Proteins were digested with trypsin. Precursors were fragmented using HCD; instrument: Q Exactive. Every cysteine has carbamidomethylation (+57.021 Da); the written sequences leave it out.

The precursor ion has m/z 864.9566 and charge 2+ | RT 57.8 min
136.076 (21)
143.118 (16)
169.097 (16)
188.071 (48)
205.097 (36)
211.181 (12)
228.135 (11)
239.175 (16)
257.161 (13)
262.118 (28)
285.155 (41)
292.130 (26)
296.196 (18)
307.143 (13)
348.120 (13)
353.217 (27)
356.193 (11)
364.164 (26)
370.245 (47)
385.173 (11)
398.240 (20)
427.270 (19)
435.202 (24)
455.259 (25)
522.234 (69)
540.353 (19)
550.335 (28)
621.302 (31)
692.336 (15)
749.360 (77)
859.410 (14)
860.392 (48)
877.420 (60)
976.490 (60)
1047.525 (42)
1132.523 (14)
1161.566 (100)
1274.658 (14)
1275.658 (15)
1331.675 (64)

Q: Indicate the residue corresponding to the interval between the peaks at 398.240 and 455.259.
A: The peaks are 57.019 apart, matching glycine (G) with residue mass 57.021.

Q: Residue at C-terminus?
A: K = lysine.

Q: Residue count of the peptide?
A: 19 residues.

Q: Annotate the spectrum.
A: 307.143 is y2, 364.164 is y3, 435.202 is y4, 522.234 is y5, 621.302 is y6, 692.336 is y7, 749.360 is y8, 877.420 is y9, 976.490 is y10, 1047.525 is y11, 1161.566 is y12, 1274.658 is y13, 1331.675 is y14, 228.135 is b3, 285.155 is b4, 398.240 is b5, 455.259 is b6, 859.410 is y9-H2O, 860.392 is y9-NH3, 550.335 is b7-H2O, 143.118 is a2, 257.161 is a4, 370.245 is a5, 427.270 is a6, 356.193 is internal GINA, 1275.658 is y13 13C

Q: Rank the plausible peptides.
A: GIGGLGINAVQGAVSAGCK
Probability: 99%
Other candidates: nothing close